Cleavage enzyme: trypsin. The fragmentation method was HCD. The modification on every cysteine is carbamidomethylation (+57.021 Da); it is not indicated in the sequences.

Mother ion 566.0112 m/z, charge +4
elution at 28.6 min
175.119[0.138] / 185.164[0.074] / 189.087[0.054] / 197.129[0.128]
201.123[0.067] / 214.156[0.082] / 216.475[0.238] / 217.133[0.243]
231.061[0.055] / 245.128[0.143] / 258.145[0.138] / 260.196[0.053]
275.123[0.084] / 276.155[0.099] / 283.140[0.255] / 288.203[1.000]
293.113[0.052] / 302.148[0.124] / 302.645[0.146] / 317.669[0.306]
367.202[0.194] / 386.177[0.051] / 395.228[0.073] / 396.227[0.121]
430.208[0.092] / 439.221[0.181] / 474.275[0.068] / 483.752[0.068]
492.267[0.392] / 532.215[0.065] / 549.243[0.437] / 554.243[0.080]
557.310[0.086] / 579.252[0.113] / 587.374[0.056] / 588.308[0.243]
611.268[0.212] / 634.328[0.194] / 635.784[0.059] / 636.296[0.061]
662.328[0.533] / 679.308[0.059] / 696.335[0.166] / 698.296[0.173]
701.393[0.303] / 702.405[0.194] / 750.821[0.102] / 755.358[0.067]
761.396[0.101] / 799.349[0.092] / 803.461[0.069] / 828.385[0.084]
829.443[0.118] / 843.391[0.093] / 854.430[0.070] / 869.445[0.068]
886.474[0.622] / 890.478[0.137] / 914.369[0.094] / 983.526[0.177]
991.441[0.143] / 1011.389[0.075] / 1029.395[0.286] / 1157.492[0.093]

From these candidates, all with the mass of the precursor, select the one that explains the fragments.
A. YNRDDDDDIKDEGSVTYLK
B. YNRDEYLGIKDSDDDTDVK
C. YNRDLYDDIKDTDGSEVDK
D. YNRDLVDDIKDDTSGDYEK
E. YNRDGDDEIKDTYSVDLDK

Which one? D, YNRDLVDDIKDDTSGDYEK. Matches among the b and y ions: 3 for A, 2 for B, 3 for C, 17 for D and 3 for E.

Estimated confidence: 0.99
Labelled peaks: 258.145 is y2-H2O; 275.123 is b4²⁺; 276.155 is y2; 386.177 is int. NRD; 430.208 is b7-NH3²⁺; 439.221 is y3; 532.215 is b4-NH3; 549.243 is b4; 554.243 is y4; 579.252 is y10²⁺; 611.268 is y5; 634.328 is a5; 635.784 is y11²⁺; 662.328 is b5; 698.296 is y6; 750.821 is y13²⁺; 761.396 is b6; 799.349 is y7; 914.369 is y8; 991.441 is b8; 1011.389 is y9-H2O; 1029.395 is y9; 1157.492 is y10
Likely also present: FPGQLNADLR (2+), giving 175.119 is y1; 245.128 is b2; 288.203 is y2; 302.148 is b3; 588.308 is y5; 701.393 is y6; 886.474 is y8; 983.526 is y9